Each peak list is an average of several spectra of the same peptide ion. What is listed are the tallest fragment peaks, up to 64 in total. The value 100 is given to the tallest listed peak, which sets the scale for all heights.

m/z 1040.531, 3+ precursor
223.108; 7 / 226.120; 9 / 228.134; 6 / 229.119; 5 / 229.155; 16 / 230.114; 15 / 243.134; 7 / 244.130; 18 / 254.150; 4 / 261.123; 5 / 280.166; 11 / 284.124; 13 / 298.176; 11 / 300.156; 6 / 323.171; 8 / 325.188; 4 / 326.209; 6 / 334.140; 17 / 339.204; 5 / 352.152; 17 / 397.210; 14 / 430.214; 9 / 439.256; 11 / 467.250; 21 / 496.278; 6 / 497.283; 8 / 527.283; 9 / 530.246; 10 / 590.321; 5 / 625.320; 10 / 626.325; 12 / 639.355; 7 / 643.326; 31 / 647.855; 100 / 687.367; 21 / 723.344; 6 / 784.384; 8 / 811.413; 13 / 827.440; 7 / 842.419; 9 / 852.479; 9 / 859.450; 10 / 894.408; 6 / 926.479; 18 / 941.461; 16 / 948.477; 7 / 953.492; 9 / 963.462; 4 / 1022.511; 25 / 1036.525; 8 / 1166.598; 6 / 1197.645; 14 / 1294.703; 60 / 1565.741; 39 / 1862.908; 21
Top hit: ADLETPTAYNTYTITGLPPGAIATPGADSLK (prob. 60%)
Marked peaks: internal PGA 226.120; b3 300.156; internal PPGA 323.171; internal PGAI 339.204; b5 530.246; y6 590.321; y14^2+ 647.855; y7 687.367; y9-17 842.419; y9 859.450; y13 1197.645; y14 1294.703

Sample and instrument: The sample material stems from Escherichia coli. Method used for fragmentation: HCD.